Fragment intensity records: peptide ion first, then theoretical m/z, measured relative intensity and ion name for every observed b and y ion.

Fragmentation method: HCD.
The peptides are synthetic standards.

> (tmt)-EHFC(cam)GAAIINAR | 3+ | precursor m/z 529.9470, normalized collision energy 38
175.119 / 17 "y_1"; 246.156 / 3 "y_2"; 248.639 / 19 "b_2++"; 322.174 / 8 "b_3++"; 359.213 / 29 "b_1"; 360.199 / 13 "y_3"
402.189 / 18 "b_4++"; 430.700 / 50 "b_5++"; 466.218 / 24 "b_6++"; 473.283 / 38 "y_4"; 496.272 / 100 "b_2"; 501.737 / 13 "b_7++"
586.367 / 25 "y_5"; 643.340 / 20 "b_3"; 657.404 / 40 "y_6"; 728.441 / 17 "y_7"; 785.463 / 45 "y_8"; 803.371 / 2 "b_4"
860.392 / 3 "b_5"; 931.429 / 3 "b_6"; 945.493 / 18 "y_9"; 1002.466 / 3 "b_7"; 1092.562 / 3 "y_10"

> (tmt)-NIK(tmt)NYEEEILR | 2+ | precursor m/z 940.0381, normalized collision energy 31
175.119 / 100 "y_1"; 344.213 / 30 "b_1"; 401.287 / 41 "y_3"; 457.297 / 19 "b_2"; 530.330 / 39 "y_4"; 659.372 / 47 "y_5"
675.377 / 17 "b_7++"; 711.893 / 13 "y_9++"; 739.898 / 47 "b_8++"; 768.435 / 25 "y_10++"; 796.440 / 71 "b_9++"; 814.555 / 21 "b_3"
852.982 / 62 "b_10++"; 1065.521 / 28 "y_8"; 1220.704 / 37 "b_6"; 1349.747 / 30 "b_7"; 1422.779 / 24 "y_9"; 1478.789 / 33 "b_8"
1535.863 / 18 "y_10"; 1704.957 / 37 "b_10"

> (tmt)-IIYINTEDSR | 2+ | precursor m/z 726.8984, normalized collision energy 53
175.119 / 43 "y_1"; 262.151 / 100 "y_2"; 343.254 / 71 "b_1"; 377.178 / 5 "y_3"; 456.338 / 41 "b_2"; 506.221 / 1 "y_4"
619.402 / 17 "b_3"; 732.486 / 2 "b_4"; 846.529 / 1 "b_5"

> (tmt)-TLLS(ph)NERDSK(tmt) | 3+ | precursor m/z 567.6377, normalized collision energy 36
331.218 / 59 "b_1"; 367.722 / 48 "y_4++"; 376.276 / 94 "y_1"; 432.243 / 9 "y_5++"; 444.302 / 73 "b_2"; 463.308 / 100 "y_2"
489.264 / 17 "y_6++"; 557.386 / 28 "b_3"; 578.335 / 88 "y_3"; 977.521 / 13 "y_6"

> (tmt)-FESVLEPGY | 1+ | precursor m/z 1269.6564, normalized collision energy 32
239.103 / 2 "y_2"; 336.155 / 7 "y_3"; 377.239 / 11 "b_1"; 506.281 / 28 "b_2"; 593.313 / 57 "b_3"; 692.382 / 82 "b_4"
805.466 / 77 "b_5"; 934.508 / 100 "b_6"; 1031.561 / 3 "b_7"; 1088.583 / 2 "b_8"

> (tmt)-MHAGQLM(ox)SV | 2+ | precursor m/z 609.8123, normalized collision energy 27
118.086 / 2 "y_1"; 205.118 / 5 "y_2"; 352.154 / 17 "y_3"; 361.211 / 2 "b_1"; 377.697 / 22 "b_5++"; 434.239 / 49 "b_6++"
465.238 / 6 "y_4"; 498.270 / 8 "b_2"; 507.757 / 100 "b_7++"; 551.273 / 34 "b_8++"; 569.307 / 15 "b_3"; 626.328 / 5 "b_4"
650.318 / 1 "y_6"; 721.355 / 2 "y_7"; 754.387 / 20 "b_5"; 867.471 / 21 "b_6"; 1014.506 / 3 "b_7"

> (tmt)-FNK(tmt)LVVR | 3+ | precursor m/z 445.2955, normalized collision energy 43
175.119 / 100 "y_1"; 274.187 / 10 "y_2"; 373.256 / 7 "y_3"; 377.239 / 15 "b_1"; 422.303 / 2 "y_5++"; 424.773 / 68 "b_3++"
479.324 / 6 "y_6++"; 481.315 / 36 "b_4++"; 486.340 / 5 "y_4"; 491.282 / 8 "b_2"; 530.850 / 11 "b_5++"

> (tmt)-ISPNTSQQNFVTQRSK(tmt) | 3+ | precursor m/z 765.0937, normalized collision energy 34
343.254 / 71 "b_1"; 376.276 / 38 "y_1"; 424.761 / 5 "y_5++"; 430.286 / 55 "b_2"; 463.308 / 17 "y_2"; 547.830 / 12 "y_7++"
604.851 / 9 "y_8++"; 641.382 / 14 "b_4"; 668.880 / 5 "y_9++"; 732.910 / 51 "y_10++"; 742.430 / 16 "b_5"; 776.426 / 14 "y_11++"
826.950 / 10 "y_12++"; 829.462 / 15 "b_6"; 848.515 / 12 "y_5"; 883.971 / 8 "y_13++"; 932.497 / 71 "y_14++"; 947.584 / 6 "y_6"
957.520 / 11 "b_7"; 976.013 / 100 "y_15++"; 1208.695 / 6 "y_8"

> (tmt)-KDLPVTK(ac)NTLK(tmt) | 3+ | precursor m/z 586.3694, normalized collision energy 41
342.218 / 2 "b_4++"; 376.276 / 84 "y_1"; 473.292 / 100 "b_2"; 489.360 / 32 "y_2"; 586.376 / 87 "b_3"; 590.407 / 18 "y_3"
683.429 / 4 "b_4"; 704.450 / 25 "y_4"; 782.497 / 11 "b_5"; 874.556 / 4 "y_5"; 883.545 / 5 "b_6"; 975.604 / 4 "y_6"

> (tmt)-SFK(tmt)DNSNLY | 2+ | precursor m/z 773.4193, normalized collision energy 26
295.165 / 1 "y_2"; 317.202 / 5 "b_1"; 464.271 / 2 "b_2"; 468.781 / 56 "b_4++"; 525.803 / 9 "b_5++"; 569.319 / 10 "b_6++"
610.283 / 2 "y_5"; 626.340 / 68 "b_7++"; 682.882 / 100 "b_8++"; 821.529 / 1 "b_3"; 936.555 / 6 "b_4"; 1050.598 / 1 "b_5"
1082.568 / 2 "y_7"; 1229.636 / 3 "y_8"; 1251.673 / 2 "b_7"

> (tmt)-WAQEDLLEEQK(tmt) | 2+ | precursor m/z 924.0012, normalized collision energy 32
376.276 / 53 "y_1"; 416.250 / 78 "b_1"; 487.287 / 55 "b_2"; 504.334 / 59 "y_2"; 615.345 / 39 "b_3"; 633.377 / 49 "y_3"
716.380 / 11 "y_10++"; 744.388 / 31 "b_4"; 762.419 / 44 "y_4"; 859.415 / 100 "b_5"; 875.504 / 34 "y_5"; 972.499 / 42 "b_6"
988.588 / 70 "y_6"; 1085.583 / 37 "b_7"; 1103.615 / 29 "y_7"; 1214.625 / 36 "b_8"; 1232.657 / 23 "y_8"; 1343.668 / 34 "b_9"
1360.716 / 26 "y_9"; 1431.753 / 42 "y_10"; 1471.727 / 12 "b_10"